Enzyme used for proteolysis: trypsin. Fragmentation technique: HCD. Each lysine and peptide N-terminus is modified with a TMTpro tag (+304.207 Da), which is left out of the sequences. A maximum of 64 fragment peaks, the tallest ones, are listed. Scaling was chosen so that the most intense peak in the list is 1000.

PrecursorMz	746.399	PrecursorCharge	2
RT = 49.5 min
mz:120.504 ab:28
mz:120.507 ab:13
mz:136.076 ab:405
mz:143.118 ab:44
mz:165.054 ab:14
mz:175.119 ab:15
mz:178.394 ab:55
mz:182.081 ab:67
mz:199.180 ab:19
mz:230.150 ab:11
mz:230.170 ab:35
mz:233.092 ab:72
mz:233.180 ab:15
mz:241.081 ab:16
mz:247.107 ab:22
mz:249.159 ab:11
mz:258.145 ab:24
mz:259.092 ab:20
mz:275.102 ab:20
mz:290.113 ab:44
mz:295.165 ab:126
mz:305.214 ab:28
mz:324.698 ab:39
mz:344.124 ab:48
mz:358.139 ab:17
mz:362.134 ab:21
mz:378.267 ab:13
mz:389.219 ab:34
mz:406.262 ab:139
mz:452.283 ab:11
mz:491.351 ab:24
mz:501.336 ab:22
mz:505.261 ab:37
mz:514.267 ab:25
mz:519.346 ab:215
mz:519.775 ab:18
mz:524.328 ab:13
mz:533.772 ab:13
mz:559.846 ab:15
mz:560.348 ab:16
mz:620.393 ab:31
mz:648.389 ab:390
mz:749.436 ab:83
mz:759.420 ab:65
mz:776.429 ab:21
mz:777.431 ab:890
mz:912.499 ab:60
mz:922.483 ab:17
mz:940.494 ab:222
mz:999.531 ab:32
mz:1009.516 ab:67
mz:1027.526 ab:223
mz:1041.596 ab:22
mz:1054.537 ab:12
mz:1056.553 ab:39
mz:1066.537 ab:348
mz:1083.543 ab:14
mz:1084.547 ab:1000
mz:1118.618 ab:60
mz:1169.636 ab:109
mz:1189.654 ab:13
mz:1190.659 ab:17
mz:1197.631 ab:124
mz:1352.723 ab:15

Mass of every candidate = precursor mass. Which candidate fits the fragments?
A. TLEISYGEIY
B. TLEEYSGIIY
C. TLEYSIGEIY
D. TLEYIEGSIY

Candidate B. Totals of matched b and y ions: 6 for A, 10 for B, 6 for C and 6 for D.

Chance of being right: 0.99
Ion assignments: 182.08 y1, 295.17 y2, 406.26 b1, 519.35 b2, 648.39 b3, 777.43 b4, 940.49 b5, 1027.53 b6, 1084.55 b7, 1197.63 b8, 501.34 b2-H2O, 759.42 b4-H2O, 922.48 b5-H2O, 1009.52 b6-H2O, 1066.54 b7-H2O, 378.27 a1, 491.35 a2, 620.39 a3, 749.44 a4, 912.50 a5, 999.53 a6, 1056.55 a7, 1169.64 a8, 241.08 int(EE-H2O), 258.15 int(SGI), 259.09 int(EE), 136.08 immonium Y, 305.21 whole tag